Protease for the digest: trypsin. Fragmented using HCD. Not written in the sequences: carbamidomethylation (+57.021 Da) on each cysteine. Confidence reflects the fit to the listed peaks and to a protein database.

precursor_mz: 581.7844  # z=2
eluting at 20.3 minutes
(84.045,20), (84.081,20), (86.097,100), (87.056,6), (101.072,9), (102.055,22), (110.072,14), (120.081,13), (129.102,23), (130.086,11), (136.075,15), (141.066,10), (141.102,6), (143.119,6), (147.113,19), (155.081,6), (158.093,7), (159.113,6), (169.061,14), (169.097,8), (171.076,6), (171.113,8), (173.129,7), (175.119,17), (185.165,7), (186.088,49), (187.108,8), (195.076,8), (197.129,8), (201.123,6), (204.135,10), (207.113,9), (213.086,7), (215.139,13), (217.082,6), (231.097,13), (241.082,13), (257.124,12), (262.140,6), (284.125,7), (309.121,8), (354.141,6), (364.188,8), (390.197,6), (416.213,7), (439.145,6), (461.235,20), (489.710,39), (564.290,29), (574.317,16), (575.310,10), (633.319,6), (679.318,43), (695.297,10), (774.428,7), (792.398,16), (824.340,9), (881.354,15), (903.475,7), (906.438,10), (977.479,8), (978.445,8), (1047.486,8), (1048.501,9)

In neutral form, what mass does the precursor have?
The expression (m/z − 1.00728) × 2 evaluates to 1161.554 Da.

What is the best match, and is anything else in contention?
1. ANANLN[Deamidated]GGFQR 99%

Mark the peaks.
84.045	Q-NH3 immonium
86.097	L/I immonium
87.056	N immonium
101.072	Q immonium
120.081	F immonium
158.093	a2
169.061	b2-NH3
175.119	y1
186.088	b2
257.124	b3
354.141	b4-NH3
564.290	y5
679.318	y6
792.398	y7
906.438	y8
977.479	y9

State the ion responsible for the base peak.
For m/z 86.097, the assignment is L/I immonium: the immonium ion of leucine or isoleucine.

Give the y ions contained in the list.
y1, y5, y6, y7, y8 and y9.